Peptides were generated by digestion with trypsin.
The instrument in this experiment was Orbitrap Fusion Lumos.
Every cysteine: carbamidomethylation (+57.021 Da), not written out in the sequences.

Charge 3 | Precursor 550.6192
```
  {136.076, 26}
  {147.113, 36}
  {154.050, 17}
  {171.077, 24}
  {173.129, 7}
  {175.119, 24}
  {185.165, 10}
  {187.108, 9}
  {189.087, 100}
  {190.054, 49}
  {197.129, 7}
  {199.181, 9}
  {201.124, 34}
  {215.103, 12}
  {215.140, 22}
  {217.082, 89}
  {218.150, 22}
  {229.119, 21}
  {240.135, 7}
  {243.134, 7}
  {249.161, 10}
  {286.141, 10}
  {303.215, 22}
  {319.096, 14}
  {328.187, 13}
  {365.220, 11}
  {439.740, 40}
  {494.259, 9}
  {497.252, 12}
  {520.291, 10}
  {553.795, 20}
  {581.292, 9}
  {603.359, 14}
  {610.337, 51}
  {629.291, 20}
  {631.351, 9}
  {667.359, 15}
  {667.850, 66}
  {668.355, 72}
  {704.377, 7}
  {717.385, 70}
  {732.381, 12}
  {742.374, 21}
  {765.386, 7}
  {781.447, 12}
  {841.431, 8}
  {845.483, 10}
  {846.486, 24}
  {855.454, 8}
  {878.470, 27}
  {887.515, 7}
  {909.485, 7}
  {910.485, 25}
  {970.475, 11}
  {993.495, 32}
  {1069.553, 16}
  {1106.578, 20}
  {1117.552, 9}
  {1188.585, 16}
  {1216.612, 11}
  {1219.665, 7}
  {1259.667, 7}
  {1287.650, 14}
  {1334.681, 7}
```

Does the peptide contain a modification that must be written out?
Modifications to report: none.

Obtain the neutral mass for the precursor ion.
That works out to 1648.836 Da: (m/z − 1.00728) × 3.

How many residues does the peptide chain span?
14 residues long.

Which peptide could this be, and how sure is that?
SEVDLLDIRDEFAK (high, 99%)

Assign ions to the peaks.
147.113 -> y1 +K | 218.150 -> y2 +A | 365.220 -> y3 +F | 494.259 -> y4 +E | 765.386 -> y6 +RD | 878.470 -> y7 +I | 439.740 -> y7++ | 993.495 -> y8 +D | 497.252 -> y8++ | 1106.578 -> y9 +L | 553.795 -> y9++ | 1219.665 -> y10 +L | 610.337 -> y10++ | 1334.681 -> y11 +D | 667.850 -> y11++ | 717.385 -> y12++ +V | 217.082 -> b2 +SE | 201.124 -> y2-NH3 | 189.087 -> a2 | 187.108 -> int. VD-CO | 215.103 -> int. VD | 229.119 -> int. EV | 328.187 -> int. VDL | 668.355 -> y11++ isotope

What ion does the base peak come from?
The ion a2 accounts for m/z 189.087: the first 2 residues (SE), charge 1+, minus CO.

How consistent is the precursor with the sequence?
The m/z calculates to 550.6175, so the error is +3.0 ppm.

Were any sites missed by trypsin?
Missed cleavages: 1; C-terminal to R9.

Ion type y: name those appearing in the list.
y1, y2, y3, y4, y6, y7, y8, y9, y10, y11 and y12.